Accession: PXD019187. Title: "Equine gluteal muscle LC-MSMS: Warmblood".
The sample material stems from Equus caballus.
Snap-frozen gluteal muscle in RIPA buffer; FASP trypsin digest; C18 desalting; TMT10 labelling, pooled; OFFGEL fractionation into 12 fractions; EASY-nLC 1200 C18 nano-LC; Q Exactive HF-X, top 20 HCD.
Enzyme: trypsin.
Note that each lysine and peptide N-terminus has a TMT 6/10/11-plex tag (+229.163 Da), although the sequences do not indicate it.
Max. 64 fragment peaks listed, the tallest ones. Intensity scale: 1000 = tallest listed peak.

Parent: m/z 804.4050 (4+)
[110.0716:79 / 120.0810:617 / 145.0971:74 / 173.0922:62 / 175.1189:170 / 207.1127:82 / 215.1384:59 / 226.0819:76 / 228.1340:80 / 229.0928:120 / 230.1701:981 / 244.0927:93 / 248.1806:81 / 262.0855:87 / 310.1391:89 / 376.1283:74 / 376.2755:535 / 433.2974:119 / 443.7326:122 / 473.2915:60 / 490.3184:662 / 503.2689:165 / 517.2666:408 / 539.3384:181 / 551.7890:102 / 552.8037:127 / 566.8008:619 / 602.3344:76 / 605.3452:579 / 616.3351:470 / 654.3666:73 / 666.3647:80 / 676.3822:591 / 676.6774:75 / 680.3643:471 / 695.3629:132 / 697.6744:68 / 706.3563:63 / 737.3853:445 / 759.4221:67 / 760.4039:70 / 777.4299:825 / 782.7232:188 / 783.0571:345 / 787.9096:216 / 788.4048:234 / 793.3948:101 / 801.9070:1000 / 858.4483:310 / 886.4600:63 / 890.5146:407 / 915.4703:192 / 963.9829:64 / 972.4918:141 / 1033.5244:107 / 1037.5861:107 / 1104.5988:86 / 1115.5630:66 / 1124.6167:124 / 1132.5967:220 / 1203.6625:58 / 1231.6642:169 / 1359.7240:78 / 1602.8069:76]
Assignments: 376.2755 [y1 +K] | 490.3184 [y2 +N] | 605.3452 [y3 +D] | 676.3822 [y4 +A] | 777.4299 [y5 +T] | 890.5146 [y6 +L] | 1037.5861 [y7 +F] | 1124.6167 [y8 +S] | 886.4600 [b5] | 443.7326 [b5²⁺] | 1033.5244 [b6 +F] | 517.2666 [b6²⁺] | 1132.5967 [b7 +V] | 566.8008 [b7²⁺] | 1231.6642 [b8 +V] | 616.3351 [b8²⁺] | 1359.7240 [b9 +Q] | 680.3643 [b9²⁺] | 737.3853 [b10²⁺ +N] | 1602.8069 [b11 +E] | 801.9070 [b11²⁺] | 858.4483 [b12²⁺ +I] | 915.4703 [b13²⁺ +N] | 972.4918 [b14²⁺ +N] | 473.2915 [y2-NH3] | 759.4221 [y5-H2O] | 760.4039 [y5-NH3] | 1115.5630 [b7-NH3] | 793.3948 [b11-NH3²⁺] | 963.9829 [b14-NH3²⁺] | 1104.5988 [a7] | 1203.6625 [a8] | 145.0971 [internal TA-CO] | 173.0922 [internal TA] | 215.1384 [internal LT] | 226.0819 [internal NE-H2O] | 228.1340 [internal VQ] | 229.0928 [internal NN] | 244.0927 [internal NE] | 262.0855 [internal NM[Oxidation]] | 376.1283 [internal NNM[Oxidation]] | 120.0810 [imm. F] | 230.1701 [tag ion]
Proposed peptides:
#1 REEQNFVVQNEINNM[Oxidation]SFLTADNK [99%]
Mods: oxidation on M15
Molecular formula: C132[13C]8H222N36[15N]2O46S
Error: -6.9 ppm
Cleavages seen: 18 of 22
Protein match: Ryanodine receptor 1 (RYR1, A0A3Q2ID92)
Residues: 3454-3476
Organism: Equus caballus
Order not shown by the fragments: R1-N5